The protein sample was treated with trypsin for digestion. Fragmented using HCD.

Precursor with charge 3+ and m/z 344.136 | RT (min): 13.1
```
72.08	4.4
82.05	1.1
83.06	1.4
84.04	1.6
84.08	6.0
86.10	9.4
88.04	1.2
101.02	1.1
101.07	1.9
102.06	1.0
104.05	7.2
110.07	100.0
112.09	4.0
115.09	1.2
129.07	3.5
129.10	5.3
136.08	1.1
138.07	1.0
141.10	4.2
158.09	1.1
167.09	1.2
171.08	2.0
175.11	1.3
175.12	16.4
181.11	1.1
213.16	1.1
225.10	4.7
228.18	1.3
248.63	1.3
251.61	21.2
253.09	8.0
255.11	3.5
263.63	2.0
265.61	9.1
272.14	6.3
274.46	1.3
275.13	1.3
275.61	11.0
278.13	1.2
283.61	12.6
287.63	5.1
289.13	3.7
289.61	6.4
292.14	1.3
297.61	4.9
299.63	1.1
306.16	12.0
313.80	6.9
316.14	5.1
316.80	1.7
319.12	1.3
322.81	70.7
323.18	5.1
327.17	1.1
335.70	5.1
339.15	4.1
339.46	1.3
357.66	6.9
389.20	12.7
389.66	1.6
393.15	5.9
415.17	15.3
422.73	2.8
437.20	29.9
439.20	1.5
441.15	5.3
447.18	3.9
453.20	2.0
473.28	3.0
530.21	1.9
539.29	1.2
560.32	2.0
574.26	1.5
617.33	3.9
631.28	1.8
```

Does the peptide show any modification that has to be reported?
Yes. What should be reported: oxidation on M3.

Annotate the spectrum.
y1 175.12
y2 306.16
y3 437.20
y4 574.26
y4++ 287.63
y5 631.28
y5++ 316.14
y6++ 389.66
y7++ 447.18
b2 253.09
b5++ 297.61
y1-NH3 158.09
y6-CH4SO++ 357.66
y7-CH4SO++ 415.17
b4-CH4SO 393.15
b5-CH4SO 530.21
a2 225.10
parent-CH4SO+++ 322.81
Imm-D 88.04
Imm-M 104.05
Imm-H 110.07
Imm-R-NH3 112.09

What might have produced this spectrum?
  HDM(ox)GHMMR - 90%

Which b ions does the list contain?
b2 and b5.

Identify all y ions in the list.
y1, y2, y3, y4, y5, y6 and y7.

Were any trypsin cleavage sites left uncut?
Zero missed sites.